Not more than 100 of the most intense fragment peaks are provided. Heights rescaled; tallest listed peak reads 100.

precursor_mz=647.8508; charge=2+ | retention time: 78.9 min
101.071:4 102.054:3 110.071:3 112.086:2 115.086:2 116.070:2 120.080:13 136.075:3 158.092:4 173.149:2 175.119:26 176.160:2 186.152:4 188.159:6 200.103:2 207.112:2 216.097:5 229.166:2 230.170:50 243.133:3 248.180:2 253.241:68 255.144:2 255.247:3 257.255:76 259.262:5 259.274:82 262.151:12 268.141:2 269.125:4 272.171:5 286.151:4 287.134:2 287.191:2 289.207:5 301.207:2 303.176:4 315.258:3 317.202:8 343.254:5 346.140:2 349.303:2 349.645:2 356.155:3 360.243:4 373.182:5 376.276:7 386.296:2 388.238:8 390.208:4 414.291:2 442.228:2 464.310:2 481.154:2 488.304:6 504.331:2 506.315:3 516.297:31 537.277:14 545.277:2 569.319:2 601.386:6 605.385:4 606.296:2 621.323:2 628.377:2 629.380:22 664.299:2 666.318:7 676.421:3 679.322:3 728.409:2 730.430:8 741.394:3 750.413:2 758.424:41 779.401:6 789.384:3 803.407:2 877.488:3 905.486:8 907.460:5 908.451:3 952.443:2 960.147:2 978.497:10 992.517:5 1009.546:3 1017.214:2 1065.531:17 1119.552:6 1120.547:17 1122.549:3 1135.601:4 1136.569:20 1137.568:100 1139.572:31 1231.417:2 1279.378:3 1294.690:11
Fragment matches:
m/z 175.12: y1+
m/z 303.18: y2+
m/z 390.21: y3+
m/z 537.28: y4+
m/z 666.32: y5+
m/z 779.40: y6+
m/z 907.46: y7+
m/z 978.50: y8+
m/z 317.20: b1+
m/z 388.24: b2+
m/z 516.30: b3+
m/z 629.38: b4+
m/z 758.42: b5+
m/z 905.49: b6+
m/z 992.52: b7+
m/z 158.09: y1-NH3+
m/z 286.15: y2-NH3+
m/z 373.18: y3-NH3+
m/z 741.39: b5-NH3+
m/z 289.21: a1+
m/z 360.24: a2+
m/z 488.30: a3+
m/z 601.39: a4+
m/z 730.43: a5+
m/z 1294.69: precursor+
m/z 442.23: AQLE internal
m/z 101.07: immonium Q
m/z 102.05: immonium E
m/z 112.09: immonium R-NH3
m/z 120.08: immonium F
m/z 230.17: cleaved tag
Proposed peptides: {"(tmt)-SAQLEFSQR": 0.99}
Theoretical neutral mass: 1293.6880 Da
Error: -0.7 ppm
Matched intensity: 36%
Cleavages seen: 8 of 8
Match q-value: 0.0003
Protein match: Tropomyosin (MGAL_10B038529, A0A8B6F9E9)
Order not shown by the fragments: none

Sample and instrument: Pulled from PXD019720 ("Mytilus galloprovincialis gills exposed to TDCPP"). Sampled organism(s): Mytilus galloprovincialis. Sample details: run type: fraction series; material: gills; mixed conditions: control, solvent control (acetone) and TDCPP 10 µg/L at 7 and 28 days; extract: high pH reversed-phase peptide fraction; fraction: fraction 4. Proteolytic enzyme: trypsin. The mass spectrometer was LTQ Orbitrap Elite.